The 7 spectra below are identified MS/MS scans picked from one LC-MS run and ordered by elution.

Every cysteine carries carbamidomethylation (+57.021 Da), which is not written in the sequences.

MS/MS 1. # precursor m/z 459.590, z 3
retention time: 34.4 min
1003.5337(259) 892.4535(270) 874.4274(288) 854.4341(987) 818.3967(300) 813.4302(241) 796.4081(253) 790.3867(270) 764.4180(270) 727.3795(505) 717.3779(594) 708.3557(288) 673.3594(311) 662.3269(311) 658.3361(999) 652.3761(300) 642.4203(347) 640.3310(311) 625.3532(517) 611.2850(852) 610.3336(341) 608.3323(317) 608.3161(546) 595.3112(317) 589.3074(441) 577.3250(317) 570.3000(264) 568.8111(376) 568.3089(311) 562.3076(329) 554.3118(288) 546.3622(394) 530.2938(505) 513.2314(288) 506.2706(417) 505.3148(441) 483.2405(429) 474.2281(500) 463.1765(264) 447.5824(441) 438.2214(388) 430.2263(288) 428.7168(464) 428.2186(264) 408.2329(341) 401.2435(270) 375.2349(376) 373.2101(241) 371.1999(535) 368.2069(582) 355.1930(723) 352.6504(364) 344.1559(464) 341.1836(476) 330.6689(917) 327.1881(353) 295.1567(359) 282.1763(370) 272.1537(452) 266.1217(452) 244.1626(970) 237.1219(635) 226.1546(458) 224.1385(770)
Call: QLPALHSTVGEPK
Probability: 99%
Close rivals: none close
Assignments: b2-H2O (224.14); y2-H2O (226.15); y2 (244.16); y3-H2O (355.19); y3 (373.21); y4 (430.23); b5-H2O (505.31); y11++ (568.31); y11++ iso1 (568.81); y7 (717.38); y8 (854.43)

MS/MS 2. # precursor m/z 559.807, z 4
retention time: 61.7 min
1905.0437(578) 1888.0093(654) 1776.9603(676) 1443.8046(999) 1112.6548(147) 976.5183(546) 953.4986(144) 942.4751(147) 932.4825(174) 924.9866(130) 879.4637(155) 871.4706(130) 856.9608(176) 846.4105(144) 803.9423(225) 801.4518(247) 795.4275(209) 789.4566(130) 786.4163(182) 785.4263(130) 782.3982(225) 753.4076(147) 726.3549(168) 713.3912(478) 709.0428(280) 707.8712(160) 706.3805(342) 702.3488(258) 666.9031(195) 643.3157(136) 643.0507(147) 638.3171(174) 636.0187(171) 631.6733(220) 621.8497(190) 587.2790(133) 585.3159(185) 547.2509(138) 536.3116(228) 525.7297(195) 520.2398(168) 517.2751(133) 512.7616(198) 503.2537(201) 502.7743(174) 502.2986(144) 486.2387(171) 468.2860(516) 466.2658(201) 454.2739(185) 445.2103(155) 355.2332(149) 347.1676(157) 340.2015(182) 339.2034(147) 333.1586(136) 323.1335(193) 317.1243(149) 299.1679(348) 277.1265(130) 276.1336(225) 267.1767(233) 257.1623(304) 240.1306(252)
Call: IAFQGLYPNKKPQLTFDQK
Probability: 90%
Close rivals: none close
Protein's organism: Flavobacterium johnsoniae
Assignments: y2-H2O (257.16); FQG internal (333.16); PQL internal (339.20); PNK internal (340.20); b5 (517.28); y4-NH3 (520.24); b11-H2O++ (621.85); y5 (638.32); PQLTFD internal (702.35); y12-H2O++ (713.39); y13-NH3++ (795.43); y13++ (803.94); y7 (879.46); y8 (976.52); y12 (1443.80); y15 (1776.96); y16-NH3 (1888.01); y16 (1905.04)

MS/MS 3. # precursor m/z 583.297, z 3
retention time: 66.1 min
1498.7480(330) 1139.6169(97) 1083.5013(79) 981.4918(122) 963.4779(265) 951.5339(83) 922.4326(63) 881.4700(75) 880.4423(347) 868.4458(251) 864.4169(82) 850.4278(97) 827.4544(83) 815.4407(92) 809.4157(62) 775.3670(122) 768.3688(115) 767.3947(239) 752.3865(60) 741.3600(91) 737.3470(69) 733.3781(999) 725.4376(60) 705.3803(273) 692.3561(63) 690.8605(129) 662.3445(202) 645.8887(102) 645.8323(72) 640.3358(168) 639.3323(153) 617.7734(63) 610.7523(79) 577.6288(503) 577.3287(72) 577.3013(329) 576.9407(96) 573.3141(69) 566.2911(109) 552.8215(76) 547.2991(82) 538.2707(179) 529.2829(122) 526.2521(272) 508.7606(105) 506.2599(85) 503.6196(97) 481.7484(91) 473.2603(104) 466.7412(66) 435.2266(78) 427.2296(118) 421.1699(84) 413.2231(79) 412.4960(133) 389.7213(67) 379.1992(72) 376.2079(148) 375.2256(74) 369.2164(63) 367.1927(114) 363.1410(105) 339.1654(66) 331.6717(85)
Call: VRWYGAFTQLEYSK
Probability: 90%
Close rivals: none close
Assignments: b5++ (331.67); b6++ (367.19); y3-H2O (379.20); y4 (526.25); precursor-H2O+++ (577.30); precursor-NH3+++ (577.63); y5 (639.33); b5 (662.34); a6 (705.38); b6 (733.38); y6 (767.39); y7-H2O (850.43); y7 (868.45); b7 (880.44); b8-H2O (963.48); b8 (981.49)

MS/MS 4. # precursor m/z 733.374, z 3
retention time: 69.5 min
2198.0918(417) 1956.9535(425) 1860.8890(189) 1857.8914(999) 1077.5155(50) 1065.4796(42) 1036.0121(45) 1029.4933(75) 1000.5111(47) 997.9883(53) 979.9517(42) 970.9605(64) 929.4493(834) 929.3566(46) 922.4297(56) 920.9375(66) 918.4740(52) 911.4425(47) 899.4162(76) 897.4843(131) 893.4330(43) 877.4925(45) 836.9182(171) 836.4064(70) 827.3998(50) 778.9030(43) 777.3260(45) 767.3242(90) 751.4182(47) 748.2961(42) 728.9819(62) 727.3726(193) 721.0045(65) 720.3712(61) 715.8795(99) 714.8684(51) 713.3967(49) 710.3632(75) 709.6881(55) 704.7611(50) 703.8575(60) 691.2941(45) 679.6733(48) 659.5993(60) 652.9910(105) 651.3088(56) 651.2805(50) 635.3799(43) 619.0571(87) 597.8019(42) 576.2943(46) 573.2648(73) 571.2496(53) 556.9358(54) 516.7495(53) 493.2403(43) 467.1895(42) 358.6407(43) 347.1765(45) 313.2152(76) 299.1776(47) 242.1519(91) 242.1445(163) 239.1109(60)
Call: AGLVGEDGATHHGVFDIAYLR
Probability: 90%
Close rivals: none close
Protein's organism: Flavobacterium johnsoniae
Assignments: b3 (242.15); b12++ (573.26); y5 (635.38); b14++ (651.31); y18+++ (652.99); y20+++ (709.69); y12++ (714.87); precursor-H2O+++ (727.37); y14++ (778.90); y15-H2O++ (827.40); y15++ (836.41); y7 (897.48); y17-NH3++ (920.94); y17++ (929.45); y17 (1857.89); y18 (1956.95); precursor (2198.09)

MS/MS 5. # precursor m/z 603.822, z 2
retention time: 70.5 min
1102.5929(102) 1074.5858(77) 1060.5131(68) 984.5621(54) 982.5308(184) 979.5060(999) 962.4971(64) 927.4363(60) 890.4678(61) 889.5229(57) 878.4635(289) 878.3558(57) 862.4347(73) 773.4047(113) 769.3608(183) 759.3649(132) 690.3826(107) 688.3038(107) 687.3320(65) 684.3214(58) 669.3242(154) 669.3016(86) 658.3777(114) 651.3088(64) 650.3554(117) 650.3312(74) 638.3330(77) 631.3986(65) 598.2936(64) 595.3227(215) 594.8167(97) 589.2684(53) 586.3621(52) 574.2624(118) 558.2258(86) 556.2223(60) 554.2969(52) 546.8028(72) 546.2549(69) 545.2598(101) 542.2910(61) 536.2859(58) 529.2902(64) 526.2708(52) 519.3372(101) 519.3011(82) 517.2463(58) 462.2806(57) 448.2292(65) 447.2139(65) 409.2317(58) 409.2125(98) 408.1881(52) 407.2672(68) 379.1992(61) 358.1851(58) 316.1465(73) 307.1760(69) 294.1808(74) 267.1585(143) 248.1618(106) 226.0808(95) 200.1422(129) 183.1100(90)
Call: NITDINEIFK
Probability: 99%
Close rivals: none close
Protein's organism: Flavobacterium johnsoniae
Assignments: a2 (200.14); y2 (294.18); y3 (407.27); y9++ (546.80); precursor-H2O++ (594.82); y5 (650.36); y7 (878.46); y8-NH3 (962.50); y8 (979.51); b9 (1060.51); y9-H2O (1074.59)

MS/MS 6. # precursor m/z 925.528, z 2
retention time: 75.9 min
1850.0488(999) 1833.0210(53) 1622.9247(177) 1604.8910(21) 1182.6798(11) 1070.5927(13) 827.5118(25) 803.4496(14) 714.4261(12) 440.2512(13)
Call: NIPVDKLNEIANGLLAR
Probability: 90%
Close rivals: none close
Protein's organism: Flavobacterium johnsoniae
Assignments: y7 (714.43); y15-NH3++ (803.45); y8 (827.51); y10 (1070.59); b15 (1604.89); y15 (1622.92); precursor (1850.05)

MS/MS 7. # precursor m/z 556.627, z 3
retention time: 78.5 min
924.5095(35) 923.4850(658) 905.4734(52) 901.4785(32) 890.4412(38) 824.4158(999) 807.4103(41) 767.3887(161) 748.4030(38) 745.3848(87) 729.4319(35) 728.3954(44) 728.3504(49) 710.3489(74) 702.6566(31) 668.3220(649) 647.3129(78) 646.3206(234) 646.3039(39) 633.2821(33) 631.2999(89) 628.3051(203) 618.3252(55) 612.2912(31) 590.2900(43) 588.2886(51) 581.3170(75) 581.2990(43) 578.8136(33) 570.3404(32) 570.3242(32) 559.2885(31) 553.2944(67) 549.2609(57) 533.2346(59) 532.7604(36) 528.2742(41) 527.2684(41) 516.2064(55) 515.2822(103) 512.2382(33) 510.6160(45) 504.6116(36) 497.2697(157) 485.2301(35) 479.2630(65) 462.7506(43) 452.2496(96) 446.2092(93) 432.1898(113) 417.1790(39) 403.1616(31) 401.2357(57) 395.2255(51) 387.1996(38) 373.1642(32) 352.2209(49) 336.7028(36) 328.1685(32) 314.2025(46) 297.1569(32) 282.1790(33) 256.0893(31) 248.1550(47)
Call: SLISNMVVGVSEGFTK
Probability: 99%
Close rivals: none close
Protein's organism: Flavobacterium johnsoniae
Assignments: b3 (314.20); y3 (395.23); b4 (401.24); SNMV internal (432.19); y4 (452.25); b5-H2O (497.27); b5 (515.28); y5 (581.30); a6 (618.33); b6-H2O (628.31); b6 (646.32); y6 (668.32); b7-NH3 (728.35); b7 (745.38); y7 (767.39); y8 (824.42); b9 (901.48); y9-H2O (905.47); y9 (923.49)

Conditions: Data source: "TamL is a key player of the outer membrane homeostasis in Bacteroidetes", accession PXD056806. organism=Flavobacterium johnsoniae. The proteins underwent trypsin digestion. These spectra were measured on timsTOF Pro.